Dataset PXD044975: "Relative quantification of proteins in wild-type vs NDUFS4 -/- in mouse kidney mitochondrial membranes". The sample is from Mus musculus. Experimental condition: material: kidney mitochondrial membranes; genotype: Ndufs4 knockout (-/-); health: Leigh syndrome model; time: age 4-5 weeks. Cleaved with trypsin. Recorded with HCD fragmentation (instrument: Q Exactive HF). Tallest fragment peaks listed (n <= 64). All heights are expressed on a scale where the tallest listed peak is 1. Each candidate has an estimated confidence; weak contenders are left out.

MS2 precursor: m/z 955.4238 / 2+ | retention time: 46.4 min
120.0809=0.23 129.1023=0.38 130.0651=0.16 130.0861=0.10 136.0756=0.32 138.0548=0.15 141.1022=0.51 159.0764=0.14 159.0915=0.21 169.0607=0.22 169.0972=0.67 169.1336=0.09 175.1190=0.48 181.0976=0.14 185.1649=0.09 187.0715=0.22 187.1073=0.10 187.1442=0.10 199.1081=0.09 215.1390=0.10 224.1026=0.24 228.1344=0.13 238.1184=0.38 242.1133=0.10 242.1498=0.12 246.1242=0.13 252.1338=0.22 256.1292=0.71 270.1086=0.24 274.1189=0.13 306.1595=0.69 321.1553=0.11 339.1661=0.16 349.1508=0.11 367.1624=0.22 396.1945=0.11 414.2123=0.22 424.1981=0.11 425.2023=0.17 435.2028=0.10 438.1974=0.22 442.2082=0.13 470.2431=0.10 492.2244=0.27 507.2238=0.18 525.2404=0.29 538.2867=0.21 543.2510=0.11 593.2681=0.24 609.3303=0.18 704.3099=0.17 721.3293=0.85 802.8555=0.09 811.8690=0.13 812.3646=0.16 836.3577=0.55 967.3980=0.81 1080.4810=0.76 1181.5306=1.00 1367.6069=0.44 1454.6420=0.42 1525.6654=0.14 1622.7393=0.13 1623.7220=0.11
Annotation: 175.12 (y1+ +R), 306.16 (y2+ +M), 435.20 (y3+ +E), 492.22 (y4+ +G), 593.27 (y5+ +T), 721.33 (y6+ +Q), 836.36 (y7+ +D), 967.40 (y8+ +M), 1080.48 (y9+ +L), 1181.53 (y10+ +T), 1367.61 (y11+ +W), 1454.64 (y12+ +S), 1525.67 (y13+ +A), 1622.74 (y14+ +P), 811.87 (y14++), 187.07 (b2+ +EG), 704.31 (y6-NH3+), 169.06 (b2-H2O+), 270.11 (b3-H2O+), 367.16 (b4-H2O+), 438.20 (b5-H2O+), 812.36 (b8-H2O+), 159.08 (a2+), 141.10 (int PA-CO), 169.10 (int PA), 181.10 (int TP-H2O), 187.14 (int TL-CO), 199.11 (int TP), 215.14 (int TL), 238.12 (int GTP-H2O), 246.12 (int SW-CO), 256.13 (int GTP), 274.12 (int SW), 442.21 (int PASW), 159.09 (W immonium)
Candidate sequences: {"EGTPASWTLMDQTGEMR": "confident, 99%"}
Modifications: none
Formula: C79H124N22O29S2
Monoisotopic mass: 1908.8346 Da
Matched intensity: 72%
Source protein: Glycine N-acyltransferase (Glyat, Q91XE0)
Position in protein: 213-229
Measured neutral mass: 1908.833 Da
Specificity: one end was not made by the enzyme
Residues whose order the peaks leave open: E1-G2